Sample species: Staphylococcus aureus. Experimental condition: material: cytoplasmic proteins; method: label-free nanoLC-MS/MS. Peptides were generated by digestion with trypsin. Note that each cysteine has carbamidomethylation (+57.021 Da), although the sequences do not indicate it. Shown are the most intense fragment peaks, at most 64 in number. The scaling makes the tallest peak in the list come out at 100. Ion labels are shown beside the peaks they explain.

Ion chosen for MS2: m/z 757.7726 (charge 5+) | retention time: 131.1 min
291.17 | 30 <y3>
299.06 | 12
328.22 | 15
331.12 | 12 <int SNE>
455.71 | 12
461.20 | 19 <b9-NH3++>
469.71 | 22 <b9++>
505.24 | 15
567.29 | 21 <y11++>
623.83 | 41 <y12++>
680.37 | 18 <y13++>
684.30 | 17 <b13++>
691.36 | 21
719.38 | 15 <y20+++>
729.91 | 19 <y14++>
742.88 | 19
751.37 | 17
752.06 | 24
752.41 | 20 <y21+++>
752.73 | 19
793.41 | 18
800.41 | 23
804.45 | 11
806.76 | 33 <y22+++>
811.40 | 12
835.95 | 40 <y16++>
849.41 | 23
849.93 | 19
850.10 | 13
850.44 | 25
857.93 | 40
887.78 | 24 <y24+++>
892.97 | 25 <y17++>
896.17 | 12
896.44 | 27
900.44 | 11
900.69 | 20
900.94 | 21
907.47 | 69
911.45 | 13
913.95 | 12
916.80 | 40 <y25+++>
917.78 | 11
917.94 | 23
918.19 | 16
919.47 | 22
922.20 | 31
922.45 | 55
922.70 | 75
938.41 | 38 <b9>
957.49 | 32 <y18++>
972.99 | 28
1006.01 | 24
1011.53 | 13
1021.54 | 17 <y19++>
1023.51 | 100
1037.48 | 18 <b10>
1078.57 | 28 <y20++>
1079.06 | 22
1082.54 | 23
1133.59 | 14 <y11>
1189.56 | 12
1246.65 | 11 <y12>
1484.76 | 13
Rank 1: VSNSNHGQNVSNEYVNKENPDVILAMDRGQAISGK (confidence 0.90)
Formula: C157H254N50O57S
Monoisotopic mass: 3783.8235 Da
Precursor error: +0.8 ppm
Matched intensity: 36%
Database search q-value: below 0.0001
Residues the ladder does not order: V1-N9, N12-E13, P20-D21, A25-I32, S33-K35